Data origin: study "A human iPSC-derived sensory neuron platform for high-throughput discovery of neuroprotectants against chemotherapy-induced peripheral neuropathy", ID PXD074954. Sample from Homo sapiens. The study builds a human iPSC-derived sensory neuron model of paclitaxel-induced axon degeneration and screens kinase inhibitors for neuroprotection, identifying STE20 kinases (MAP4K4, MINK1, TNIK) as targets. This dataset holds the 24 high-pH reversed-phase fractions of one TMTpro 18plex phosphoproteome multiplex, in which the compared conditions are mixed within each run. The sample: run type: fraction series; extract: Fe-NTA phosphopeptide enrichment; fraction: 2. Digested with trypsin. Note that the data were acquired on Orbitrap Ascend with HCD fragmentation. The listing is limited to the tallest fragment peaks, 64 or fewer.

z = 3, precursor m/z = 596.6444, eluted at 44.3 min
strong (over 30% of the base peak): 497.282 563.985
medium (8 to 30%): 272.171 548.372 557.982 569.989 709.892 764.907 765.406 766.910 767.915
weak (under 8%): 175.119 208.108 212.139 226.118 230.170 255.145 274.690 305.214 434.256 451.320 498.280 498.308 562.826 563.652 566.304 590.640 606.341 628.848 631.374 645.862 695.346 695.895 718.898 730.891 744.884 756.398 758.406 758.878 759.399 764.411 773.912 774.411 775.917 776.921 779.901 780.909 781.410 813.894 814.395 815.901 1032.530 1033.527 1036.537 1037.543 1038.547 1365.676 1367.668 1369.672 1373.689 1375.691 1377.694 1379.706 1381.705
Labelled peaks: 175.12 = y1, 272.17 = y2, 497.28 = y4, 434.26 = b1, 498.31 = b3^2+, 562.83 = b4^2+, 758.88 = b7^2+, 255.15 = y2-NH3, 566.30 = y5-H3PO4, 695.35 = y6-H3PO4, 628.85 = y8-H3PO4^2+, 645.86 = b6-H3PO4^2+, 709.89 = b7-H3PO4^2+, 563.99 = precursor-H3PO4^3+, 590.64 = precursor-H2O^3+, 226.12 = int PQ, 305.21 = whole tag
Putative peptide: (tmtpro)-EK(tmtpro)EES(ph)PQPR
ID confidence: near certain
Monoisotopic mass: 1786.9112 Da
Precursor error: +0.1 ppm
Matched intensity: 49%
Cleavages seen: 6 of 8
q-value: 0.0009
Protein: Protein CUSTOS (CUSTOS, Q96C57)
Protein positions: 134-142
Precursor neutral mass: 1786.911 Da
Stretches of unproven order: K2-E3, P6-Q7